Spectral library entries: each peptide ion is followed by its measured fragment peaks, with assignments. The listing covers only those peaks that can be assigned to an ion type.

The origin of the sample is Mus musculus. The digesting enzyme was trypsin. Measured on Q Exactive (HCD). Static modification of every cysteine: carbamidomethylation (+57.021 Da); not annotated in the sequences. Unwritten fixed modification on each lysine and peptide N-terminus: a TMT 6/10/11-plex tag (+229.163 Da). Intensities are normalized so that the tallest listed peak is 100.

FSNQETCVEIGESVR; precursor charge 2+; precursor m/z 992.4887
112.087 6 "R-NH3 immonium"
120.081 4 "F immonium"
133.043 3 "C(cam) immonium"
158.093 10 "y1-NH3"
159.113 7 "internal SV-CO"
175.119 42 "y1"
187.108 4 "internal SV"
230.170 100 "tag ion"
274.104 2 "internal GES"
274.187 6 "y2"
344.194 4 "y3-NH3"
349.244 21 "a1"
361.220 24 "y3"
377.239 28 "b1"
436.276 9 "a2"
464.272 12 "b2"
547.284 7 "y5"
550.321 3 "a3"
578.314 13 "b3"
660.368 17 "y6"
678.379 7 "a4"
706.373 18 "b4"
789.410 7 "y7"
807.416 3 "a5"
835.415 14 "b5"
888.487 2 "y8"
936.461 10 "b6"
983.977 7 "p-NH3++"
984.475 14 "p-NH3++ isotope"
1048.511 6 "y9"
1096.488 10 "b7"
1149.553 4 "y10"
1278.589 6 "y11"
1324.599 10 "b9"
1607.742 3 "y14"
Match confidence: almost certain, 99%

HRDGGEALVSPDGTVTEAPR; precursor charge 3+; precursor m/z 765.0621
110.072 10 "H immonium"
112.087 7 "R-NH3 immonium"
157.097 11 "internal SP-CO"
158.093 10 "y1-NH3"
175.119 33 "y1"
185.093 15 "internal SP"
213.087 23 "internal PD"
230.170 46 "tag ion"
255.146 31 "y2-NH3"
270.109 17 "internal PDG"
272.172 24 "y2"
319.683 29 "b3++"
326.183 8 "y3-NH3"
343.209 52 "y3"
367.229 11 "b1"
376.705 8 "b5++"
432.712 21 "b6-NH3++"
441.225 100 "b6++"
468.231 27 "b7-NH3++"
472.252 9 "y4"
476.745 92 "b7++"
533.287 99 "b8++"
573.299 36 "y5"
582.821 36 "b9++"
617.334 15 "b10-H2O++"
617.833 17 "b10-H2O++ isotope"
621.331 8 "b3-NH3"
626.336 17 "b10++"
672.369 21 "y6"
732.377 12 "b12++"
773.418 8 "y7"
812.423 9 "y8-H2O"
830.438 92 "y8"
881.444 25 "b6"
924.485 9 "a7"
945.464 33 "y9"
952.479 29 "b7"
1024.500 10 "y10-H2O"
1037.569 17 "a8"
1042.518 52 "y10"
1065.569 19 "b8"
1129.548 27 "y11"
1228.616 8 "y12"
Match confidence: almost certain, 99%

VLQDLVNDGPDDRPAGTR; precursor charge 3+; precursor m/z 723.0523
112.087 8 "R-NH3 immonium"
157.109 9 "y1-H2O"
158.093 20 "y1-NH3"
175.119 41 "y1"
213.087 6 "internal PD"
230.170 100 "tag ion"
272.136 7 "internal DR"
301.244 15 "a1"
320.680 6 "y6-NH3++"
329.193 54 "y6++"
329.238 20 "b1"
357.177 9 "internal LQD"
377.702 12 "y7-H2O++"
378.195 7 "y7-NH3++"
386.707 47 "y7++"
435.709 6 "y8-NH3++"
442.324 18 "b2"
483.269 6 "y5-H2O"
501.279 49 "y5"
512.252 7 "y10-H2O++"
512.749 9 "y10-NH3++"
521.258 43 "y10++"
570.381 13 "b3"
640.354 9 "y6-NH3"
657.377 6 "y6"
685.407 50 "b4"
755.379 7 "y7-NH3"
798.493 19 "b5"
897.561 8 "b6"
1126.627 10 "b8"
Match confidence: almost certain, 99%

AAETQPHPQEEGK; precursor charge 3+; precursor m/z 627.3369
101.072 8 "Q immonium"
110.072 44 "H immonium"
198.124 10 "internal QP-CO"
207.124 75 "internal PH-CO"
212.103 8 "internal TQ-H2O"
226.119 37 "internal QP"
230.114 7 "internal TQ"
230.171 51 "tag ion"
235.119 32 "internal PH"
273.213 8 "a1"
301.208 21 "b1"
344.250 5 "a2"
355.161 12 "internal PQE"
372.245 27 "b2"
376.276 15 "y1"
401.219 12 "y5-H2O++"
433.298 58 "y2"
450.238 10 "y6-NH3++"
458.751 14 "y6++"
473.293 9 "a3"
482.757 7 "b7++"
484.203 5 "internal PQEE"
501.288 60 "b3"
544.330 10 "y3-H2O"
562.338 34 "y3"
574.341 6 "a4"
584.325 21 "b4-H2O"
602.336 44 "b4"
673.372 12 "y4-H2O"
691.383 50 "y4"
702.400 22 "a5"
712.383 22 "b5-H2O"
730.394 100 "b5"
801.432 6 "y5-H2O"
802.417 15 "y5-NH3"
819.443 8 "y5"
827.447 5 "b6"
916.495 72 "y6"
936.510 8 "a7"
964.508 10 "b7"
Match confidence: almost certain, 99%

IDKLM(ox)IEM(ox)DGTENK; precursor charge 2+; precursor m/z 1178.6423
230.170 100 "tag ion"
315.259 13 "a1"
343.254 5 "b1"
376.276 20 "y1"
458.281 25 "b2"
473.292 2 "y2-NH3"
490.320 23 "y2"
619.363 12 "y3"
720.408 3 "y4"
777.429 53 "y5"
815.538 13 "b3"
900.634 3 "a4"
928.626 14 "b4"
975.493 8 "y7-CH4SO"
1011.657 10 "b5-CH4SO"
1146.639 9 "p-CH4SO++"
1253.792 3 "b7-CH4SO"
1515.847 4 "b9-CH4SO"
Match confidence: almost certain, 99%